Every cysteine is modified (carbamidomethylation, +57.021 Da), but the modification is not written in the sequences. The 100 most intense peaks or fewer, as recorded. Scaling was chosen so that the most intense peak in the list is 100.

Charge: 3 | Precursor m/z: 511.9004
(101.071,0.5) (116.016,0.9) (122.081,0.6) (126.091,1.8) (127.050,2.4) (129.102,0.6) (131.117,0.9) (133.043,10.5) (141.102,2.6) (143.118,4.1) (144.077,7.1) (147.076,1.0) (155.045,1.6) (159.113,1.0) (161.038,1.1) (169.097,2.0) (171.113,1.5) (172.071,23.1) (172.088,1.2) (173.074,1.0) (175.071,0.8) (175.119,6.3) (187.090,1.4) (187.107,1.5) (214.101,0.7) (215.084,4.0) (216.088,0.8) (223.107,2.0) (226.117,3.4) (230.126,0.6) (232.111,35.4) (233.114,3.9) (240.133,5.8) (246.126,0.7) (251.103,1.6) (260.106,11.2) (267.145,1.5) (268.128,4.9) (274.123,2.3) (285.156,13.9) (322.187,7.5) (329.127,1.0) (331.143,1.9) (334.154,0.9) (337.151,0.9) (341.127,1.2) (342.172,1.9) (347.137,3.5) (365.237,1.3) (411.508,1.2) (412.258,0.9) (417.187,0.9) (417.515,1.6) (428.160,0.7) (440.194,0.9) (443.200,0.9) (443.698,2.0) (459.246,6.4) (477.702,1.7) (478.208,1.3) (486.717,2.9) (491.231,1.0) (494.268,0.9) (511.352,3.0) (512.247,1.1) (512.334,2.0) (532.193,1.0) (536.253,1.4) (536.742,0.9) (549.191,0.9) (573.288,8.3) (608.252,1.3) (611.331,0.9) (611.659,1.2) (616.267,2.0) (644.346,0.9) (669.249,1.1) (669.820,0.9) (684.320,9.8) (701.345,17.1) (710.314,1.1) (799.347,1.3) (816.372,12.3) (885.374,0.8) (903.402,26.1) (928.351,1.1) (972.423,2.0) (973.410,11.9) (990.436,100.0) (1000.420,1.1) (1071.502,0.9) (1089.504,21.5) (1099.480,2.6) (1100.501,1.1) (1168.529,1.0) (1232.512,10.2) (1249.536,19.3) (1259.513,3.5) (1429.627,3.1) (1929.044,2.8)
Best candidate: NGICVSSDQNHFR, probability 0.99
Modified residues: only the fixed ones
Theoretical neutral mass: 1532.6790 Da
Share of listed intensity explained: 83%
Bonds covered: 11 of 12
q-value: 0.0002
Residues whose order the peaks leave open: N1-G2
Peak labels: {"101.07": "immonium Q", "133.04": "immonium C(cam)", "143.12": "int GI-CO", "144.08": "a2", "147.08": "int SS-CO", "155.05": "b2-NH3", "159.11": "int VS-CO", "169.10": "int VS-H2O", "171.11": "int GI", "172.07": "b2", "173.07": "b2 iso1", "175.07": "int SS", "175.12": "y1", "187.11": "int VS", "230.13": "y3++", "232.11": "int CV-CO", "233.11": "int CV-CO iso1", "246.13": "int IC-CO", "260.11": "int CV", "267.15": "b3-H2O", "268.13": "b3-NH3", "274.12": "int IC", "285.16": "b3", "322.19": "y2", "329.13": "int CVS-H2O", "331.14": "int GIC", "347.14": "int CVS", "428.16": "b4-NH3", "443.20": "y7-H2O++", "443.70": "y7-NH3++", "459.25": "y3", "486.72": "y8-H2O++", "536.25": "y9-H2O++", "536.74": "y9-NH3++", "573.29": "y4", "616.27": "y10-H2O++", "684.32": "y5-NH3", "701.35": "y5", "799.35": "y6-NH3", "816.37": "y6", "903.40": "y7", "972.42": "y8-H2O", "973.41": "y8-NH3", "990.44": "y8", "1071.50": "y9-H2O", "1089.50": "y9", "1232.51": "y10-NH3", "1249.54": "y10"}

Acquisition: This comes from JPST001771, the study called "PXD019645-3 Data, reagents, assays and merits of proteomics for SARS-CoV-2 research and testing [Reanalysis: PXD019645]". The sample: material: cells. Enzymatic digestion was performed using trypsin. Acquisition instrument: Orbitrap Fusion Lumos.